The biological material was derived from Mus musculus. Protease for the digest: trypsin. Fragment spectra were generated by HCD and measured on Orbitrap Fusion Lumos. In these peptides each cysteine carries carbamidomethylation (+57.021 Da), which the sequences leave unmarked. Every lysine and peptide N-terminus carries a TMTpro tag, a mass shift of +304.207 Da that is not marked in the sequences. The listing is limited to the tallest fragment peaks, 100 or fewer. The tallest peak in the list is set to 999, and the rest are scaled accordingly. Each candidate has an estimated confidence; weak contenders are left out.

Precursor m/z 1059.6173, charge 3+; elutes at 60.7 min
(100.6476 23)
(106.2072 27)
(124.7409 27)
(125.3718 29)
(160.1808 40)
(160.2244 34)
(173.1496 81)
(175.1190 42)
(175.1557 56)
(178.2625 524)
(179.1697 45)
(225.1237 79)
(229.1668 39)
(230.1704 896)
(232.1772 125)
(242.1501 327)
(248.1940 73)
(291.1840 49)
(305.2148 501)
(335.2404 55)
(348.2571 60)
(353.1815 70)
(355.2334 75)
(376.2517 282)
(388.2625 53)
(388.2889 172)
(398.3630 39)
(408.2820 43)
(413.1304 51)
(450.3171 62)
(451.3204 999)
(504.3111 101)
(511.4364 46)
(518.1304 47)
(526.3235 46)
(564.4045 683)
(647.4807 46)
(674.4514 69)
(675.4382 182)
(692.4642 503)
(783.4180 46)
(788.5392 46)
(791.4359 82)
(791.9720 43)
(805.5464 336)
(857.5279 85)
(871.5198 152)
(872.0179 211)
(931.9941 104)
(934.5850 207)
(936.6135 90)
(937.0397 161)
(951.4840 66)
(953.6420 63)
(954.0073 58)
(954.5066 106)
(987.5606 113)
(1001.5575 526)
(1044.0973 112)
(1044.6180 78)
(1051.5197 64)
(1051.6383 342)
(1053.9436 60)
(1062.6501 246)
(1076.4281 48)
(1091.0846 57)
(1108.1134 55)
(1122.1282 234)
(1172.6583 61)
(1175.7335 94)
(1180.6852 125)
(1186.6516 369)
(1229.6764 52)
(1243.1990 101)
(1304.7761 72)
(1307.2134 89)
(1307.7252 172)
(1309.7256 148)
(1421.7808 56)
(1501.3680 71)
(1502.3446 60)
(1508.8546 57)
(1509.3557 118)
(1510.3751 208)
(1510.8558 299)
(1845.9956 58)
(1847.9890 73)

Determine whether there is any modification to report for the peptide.
No, none.

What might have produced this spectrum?
AQKDEEKMEIQEIQLK - firm, 99%

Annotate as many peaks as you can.
  451.3204 y1
  564.4045 y2
  692.4642 y3
  805.5464 y4
  934.5850 y5
  1062.6501 y6
  1175.7335 y7
  1304.7761 y8
  376.2517 b1
  504.3111 b2
  936.6135 b3
  1051.6383 b4
  526.3235 b4^2+
  1180.6852 b5
  1309.7256 b6
  871.5198 b7^2+
  937.0397 b8^2+
  1001.5575 b9^2+
  1122.1282 b11^2+
  1186.6516 b12^2+
  1243.1990 b13^2+
  1307.2134 b14^2+
  674.4514 y3-18
  675.4382 y3-17
  348.2571 a1
  1053.9436 precursor-17^3+
  242.1501 internal-IQ
  355.2334 internal-IQL
  305.2148 tag ion
  872.0179 b7^2+ isotope
  1307.7252 b14^2+ isotope

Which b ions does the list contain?
b1, b2, b3, b4, b5, b6, b7, b8, b9, b11, b12, b13 and b14.